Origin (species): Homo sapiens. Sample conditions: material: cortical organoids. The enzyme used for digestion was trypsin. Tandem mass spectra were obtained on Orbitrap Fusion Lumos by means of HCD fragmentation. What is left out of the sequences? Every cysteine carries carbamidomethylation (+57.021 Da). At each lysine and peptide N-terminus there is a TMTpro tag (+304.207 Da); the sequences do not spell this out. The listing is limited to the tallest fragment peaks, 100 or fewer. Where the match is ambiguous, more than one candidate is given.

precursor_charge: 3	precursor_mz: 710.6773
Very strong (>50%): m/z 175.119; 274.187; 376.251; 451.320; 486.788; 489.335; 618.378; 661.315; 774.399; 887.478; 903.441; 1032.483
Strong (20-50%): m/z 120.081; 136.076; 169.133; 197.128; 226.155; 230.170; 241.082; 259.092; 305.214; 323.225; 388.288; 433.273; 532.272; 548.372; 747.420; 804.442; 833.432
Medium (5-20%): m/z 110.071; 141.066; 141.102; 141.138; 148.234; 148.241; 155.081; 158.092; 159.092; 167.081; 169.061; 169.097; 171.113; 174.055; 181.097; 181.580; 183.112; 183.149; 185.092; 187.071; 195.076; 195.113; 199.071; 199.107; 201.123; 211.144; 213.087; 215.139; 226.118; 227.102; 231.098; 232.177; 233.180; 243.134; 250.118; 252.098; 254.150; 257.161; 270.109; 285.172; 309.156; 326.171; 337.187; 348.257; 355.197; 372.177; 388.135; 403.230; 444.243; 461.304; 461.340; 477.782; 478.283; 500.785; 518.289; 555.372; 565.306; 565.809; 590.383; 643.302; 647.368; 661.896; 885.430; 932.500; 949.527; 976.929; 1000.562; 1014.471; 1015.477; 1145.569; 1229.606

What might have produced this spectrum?
AIEEGT[Phospho]LEEIEEEVR
ID confidence: 99%
Alternative assignments: none close

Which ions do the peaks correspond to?
y1-NH3	158.09
int(EG-H2O)	169.06
y1	175.12
int(EG)	187.07
int(IE-CO)	215.14
int(EE-CO)	231.10
int(EE-H2O)	241.08
int(IE)	243.13
y2-NH3	257.16
int(EE)	259.09
y2	274.19
cleaved tag	305.21
a1	348.26
int(IEE)	372.18
b1	376.25
int(EEE)	388.14
y3	403.23
a2	461.34
b2	489.34
y4	532.27
a3	590.38
b3	618.38
y5-H2O	643.30
y5	661.32
b4	747.42
y6	774.40
b5	804.44
y7-H2O	885.43
b6-H3PO4	887.48
y7	903.44
b7-H3PO4	1000.56
y8-H2O	1014.47
y8-H2O isotope	1015.48
y8	1032.48
y9	1145.57

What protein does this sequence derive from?
SWI/SNF-related matrix-associated actin-dependent regulator of chromatin subfamily A member 4 (SMARCA4, P51532), residues 1391 to 1405.